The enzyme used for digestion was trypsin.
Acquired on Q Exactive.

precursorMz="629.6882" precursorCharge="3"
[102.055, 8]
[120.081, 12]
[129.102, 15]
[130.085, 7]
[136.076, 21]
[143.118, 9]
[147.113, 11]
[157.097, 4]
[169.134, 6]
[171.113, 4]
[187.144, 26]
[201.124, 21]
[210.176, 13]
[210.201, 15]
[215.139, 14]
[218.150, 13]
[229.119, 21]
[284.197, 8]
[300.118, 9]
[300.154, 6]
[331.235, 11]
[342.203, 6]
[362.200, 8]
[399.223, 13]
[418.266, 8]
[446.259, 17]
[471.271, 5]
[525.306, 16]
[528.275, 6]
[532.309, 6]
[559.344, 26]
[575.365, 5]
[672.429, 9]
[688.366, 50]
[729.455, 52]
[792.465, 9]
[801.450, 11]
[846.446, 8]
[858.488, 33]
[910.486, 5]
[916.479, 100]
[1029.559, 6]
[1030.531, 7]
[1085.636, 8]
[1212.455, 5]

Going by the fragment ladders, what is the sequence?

The 3+ precursor at m/z 629.6882 corresponds to a neutral mass of 1886.043 Da.

y series, C-terminal residue first, counted from water plus a proton (19.018):
y1 147.113: +128.095 = K
y2 218.150: +71.037 = A
y3 331.235: +113.085 = L/I
y4 446.259: +115.024 = D
y5 559.344: +113.085 = L/I
y6 672.429: +113.085 = L/I
y7 729.455: +57.026 = G
y8 858.488: +129.033 = E
Final y -> MH+: 1028.56 = an unread stretch

b ions: N-terminus first, starting mass one proton (1.007):
b(n) 525.306: +524.299 = an unread stretch
b(n) 688.366: +163.060 = Y
b(n) 801.450: +113.084 = L/I
b(n) 916.479: +115.029 = D
b(n) 1029.559: +113.080 = L/I

These steps get as far as [gap 524.299]YLDLEGLLDLAK, leaving the gaps open. L = Leu or Ile.

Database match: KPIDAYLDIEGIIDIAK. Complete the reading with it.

Gap 524.299 -> KPIDA (524.296)
The peptide's calculated mass is 1886.040 Da.

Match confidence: very high, 99%
Ions assigned:
- b8, 916.479
- y7, 729.455
- b6, 688.366
- y8, 858.488
- y5, 559.344
- imm(Y), 136.076
- y2-NH3, 201.124
- ID internal, 229.119
- y4, 446.259
- b5, 525.306
- y1-H2O, 129.102
- GIID internal, 399.223
- y2, 218.150
- b7, 801.450
- y1, 147.113
- y3, 331.235
- y6, 672.429
- GI-CO internal, 143.118
- GII internal, 284.197
- imm(E), 102.055
- y1-NH3, 130.085
- IDA internal, 300.154
- LDI internal, 342.203
- b9, 1029.559
- GI internal, 171.113